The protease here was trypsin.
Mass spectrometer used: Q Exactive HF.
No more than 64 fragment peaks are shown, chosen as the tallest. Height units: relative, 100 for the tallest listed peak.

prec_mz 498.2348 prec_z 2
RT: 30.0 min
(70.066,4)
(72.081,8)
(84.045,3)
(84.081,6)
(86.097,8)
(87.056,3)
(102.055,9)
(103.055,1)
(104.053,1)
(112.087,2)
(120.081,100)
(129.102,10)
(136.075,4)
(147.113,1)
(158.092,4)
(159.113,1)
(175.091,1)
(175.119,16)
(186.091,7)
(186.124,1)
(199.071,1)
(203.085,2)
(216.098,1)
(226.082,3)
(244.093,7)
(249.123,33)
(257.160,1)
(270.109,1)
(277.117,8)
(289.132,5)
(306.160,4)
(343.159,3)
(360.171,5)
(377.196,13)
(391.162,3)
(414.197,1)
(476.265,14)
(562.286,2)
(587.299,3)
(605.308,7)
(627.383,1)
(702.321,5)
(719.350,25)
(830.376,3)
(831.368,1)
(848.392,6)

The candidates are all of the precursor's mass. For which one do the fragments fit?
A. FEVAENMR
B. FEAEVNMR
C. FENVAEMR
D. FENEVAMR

Answer: D
The matched b and y ions number 5 for A, 5 for B, 7 for C and 9 for D.

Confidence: near certain, 99%
Annotation: 72.081 Imm-V; 84.045 Imm-E-H2O; 87.056 Imm-N; 102.055 Imm-E; 104.053 Imm-M; 112.087 Imm-R-NH3; 120.081 Imm-F; 158.092 y1-NH3; 175.091 internal-AM-CO; 175.119 y1; 203.085 internal-AM; 216.098 internal-EN-CO; 226.082 internal-EN-H2O; 244.093 internal-EN; 249.123 a2; 277.117 b2; 289.132 y2-NH3; 306.160 y2; 343.159 internal-NEV; 360.171 y3-NH3; 377.196 y3; 391.162 b3; 414.197 internal-NEVA; 476.265 y4; 587.299 y5-H2O; 605.308 y5; 702.321 y6-NH3; 719.350 y6; 830.376 y7-H2O; 831.368 y7-NH3; 848.392 y7